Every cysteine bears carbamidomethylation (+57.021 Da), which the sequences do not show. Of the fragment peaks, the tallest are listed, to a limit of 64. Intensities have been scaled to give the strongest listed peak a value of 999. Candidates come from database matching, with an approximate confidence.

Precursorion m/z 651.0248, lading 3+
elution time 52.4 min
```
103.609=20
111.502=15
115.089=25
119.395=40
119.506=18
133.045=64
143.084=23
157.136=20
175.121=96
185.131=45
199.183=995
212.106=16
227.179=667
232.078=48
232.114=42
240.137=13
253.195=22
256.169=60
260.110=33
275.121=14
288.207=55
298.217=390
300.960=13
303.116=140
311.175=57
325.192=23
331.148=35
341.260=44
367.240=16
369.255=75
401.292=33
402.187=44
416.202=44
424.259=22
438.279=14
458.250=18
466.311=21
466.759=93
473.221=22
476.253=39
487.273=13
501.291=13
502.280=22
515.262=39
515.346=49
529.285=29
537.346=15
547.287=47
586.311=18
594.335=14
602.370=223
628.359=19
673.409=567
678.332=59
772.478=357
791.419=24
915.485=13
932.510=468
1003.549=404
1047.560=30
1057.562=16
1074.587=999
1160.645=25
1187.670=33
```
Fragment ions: 476.253 y6 | 547.287 y7 | 678.332 y8 | 791.419 y9 | 1047.560 b10 | 1160.645 b11 | 529.285 y7-H2O | 628.359 b12-H2O++
Possible peptides: {"EAVIHTEGPLLIMAGAGSGK": "fairly confident"}
Mods: none; Molecular formula: C85H143N23O27S; Calculated monoisotopic mass: 1950.0244 Da; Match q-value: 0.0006; Source protein: ATP-dependent DNA helicase (pcrA, A0AAW8R718); Residues: 17-36; Residues whose order the peaks leave open: E1-L10, G15-K20

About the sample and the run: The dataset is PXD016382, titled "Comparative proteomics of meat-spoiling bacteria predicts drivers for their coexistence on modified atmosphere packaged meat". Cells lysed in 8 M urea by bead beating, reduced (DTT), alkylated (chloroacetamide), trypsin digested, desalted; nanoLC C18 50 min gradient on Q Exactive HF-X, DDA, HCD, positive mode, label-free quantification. Sample conditions: material: bacterial cells; medium: meat simulation medium; time: exponential growth phase. Proteins were subjected to digestion with trypsin. Instrument: Q Exactive HF-X (fragmentation by HCD).